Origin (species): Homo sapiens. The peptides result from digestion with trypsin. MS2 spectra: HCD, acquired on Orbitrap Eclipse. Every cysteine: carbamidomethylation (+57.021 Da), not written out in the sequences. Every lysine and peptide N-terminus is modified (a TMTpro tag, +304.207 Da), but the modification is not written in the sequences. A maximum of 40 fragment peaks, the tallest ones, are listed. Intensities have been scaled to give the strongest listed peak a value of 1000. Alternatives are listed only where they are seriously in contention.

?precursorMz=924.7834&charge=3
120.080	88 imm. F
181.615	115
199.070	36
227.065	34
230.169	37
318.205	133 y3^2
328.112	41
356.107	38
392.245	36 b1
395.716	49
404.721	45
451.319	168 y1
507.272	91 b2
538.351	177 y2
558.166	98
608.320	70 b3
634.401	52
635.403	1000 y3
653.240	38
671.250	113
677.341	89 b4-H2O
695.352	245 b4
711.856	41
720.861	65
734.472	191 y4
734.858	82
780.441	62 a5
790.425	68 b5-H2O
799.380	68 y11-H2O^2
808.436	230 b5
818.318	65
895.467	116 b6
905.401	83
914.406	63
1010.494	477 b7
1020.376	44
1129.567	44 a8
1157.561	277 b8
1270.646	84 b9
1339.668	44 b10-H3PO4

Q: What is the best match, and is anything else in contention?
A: SDTSISDFLS[Phospho]EEDDIVPSK, 0.99

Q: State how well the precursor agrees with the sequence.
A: The m/z calculates to 924.7835, so the error is -0.1 ppm.